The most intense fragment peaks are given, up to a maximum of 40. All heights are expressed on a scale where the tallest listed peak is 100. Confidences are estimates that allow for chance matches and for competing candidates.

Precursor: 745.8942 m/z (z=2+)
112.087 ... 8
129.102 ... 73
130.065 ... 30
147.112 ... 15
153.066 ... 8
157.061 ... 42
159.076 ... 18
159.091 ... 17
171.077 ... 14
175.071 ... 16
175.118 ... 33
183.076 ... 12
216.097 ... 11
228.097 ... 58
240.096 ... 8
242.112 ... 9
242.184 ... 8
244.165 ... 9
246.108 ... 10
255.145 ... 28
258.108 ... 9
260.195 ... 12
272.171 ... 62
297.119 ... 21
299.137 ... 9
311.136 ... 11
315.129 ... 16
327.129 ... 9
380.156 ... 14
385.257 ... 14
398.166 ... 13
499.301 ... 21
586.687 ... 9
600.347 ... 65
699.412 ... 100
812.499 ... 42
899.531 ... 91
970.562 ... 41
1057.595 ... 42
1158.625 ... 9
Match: SSASTSASIVTNLPR
Posterior probability: 99%
Lower-ranked matches: none in contention
Mods: none
Molecular formula: C61H107N19O24
Theoretical neutral mass: 1489.7736 Da
Error: +0.1 ppm
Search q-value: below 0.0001
Protein: N-acetylmuramoyl-L-alanine amidase family protein (BG04_5564, A0A0B6ATP9)
Taxon: Priestia megaterium
Explained peaks:
112.087  R-NH3 immonium
157.061  b2-H2O
159.076  SA internal
175.071  b2
175.118  y1
216.097  TN internal
228.097  b3-H2O
246.108  b3
255.145  y2-NH3
272.171  y2
315.129  b4-H2O
385.257  y3
499.301  y4
600.347  y5
699.412  y6
812.499  y7
899.531  y8
970.562  y9
1057.595  y10

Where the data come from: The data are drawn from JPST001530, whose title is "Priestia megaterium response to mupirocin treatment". Origin (species): Priestia megaterium NBRC 15308 = ATCC 14581. Recorded for this sample: strain: NBRC 15308 (ATCC 14581). Proteins were cut into peptides with trypsin. Recorded on Q Exactive.